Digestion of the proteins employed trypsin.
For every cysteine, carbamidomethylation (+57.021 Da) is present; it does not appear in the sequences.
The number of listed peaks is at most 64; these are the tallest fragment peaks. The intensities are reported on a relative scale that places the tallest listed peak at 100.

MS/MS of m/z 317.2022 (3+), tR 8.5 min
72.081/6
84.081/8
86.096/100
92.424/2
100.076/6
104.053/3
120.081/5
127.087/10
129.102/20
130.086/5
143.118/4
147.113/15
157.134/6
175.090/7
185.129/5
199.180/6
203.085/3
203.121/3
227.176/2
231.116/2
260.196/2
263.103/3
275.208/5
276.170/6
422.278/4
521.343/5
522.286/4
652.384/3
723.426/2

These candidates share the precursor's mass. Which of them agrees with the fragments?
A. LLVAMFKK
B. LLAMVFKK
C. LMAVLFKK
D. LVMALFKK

Answer: B

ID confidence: 99%
Explained peaks: 147.11 [y1+], 275.21 [y2+], 422.28 [y3+], 521.34 [y4+], 652.38 [y5+], 723.43 [y6+], 227.18 [b2+], 129.10 [y1-H2O+], 130.09 [y1-NH3+], 199.18 [a2+], 157.13 [LA-CO internal], 175.09 [AM-CO internal], 185.13 [LA internal], 203.09 [AM internal], 203.12 [MV-CO internal], 231.12 [MV internal], 276.17 [FK internal], 72.08 [immonium V], 84.08 [immonium K-NH3], 86.10 [immonium L/I], 104.05 [immonium M], 120.08 [immonium F]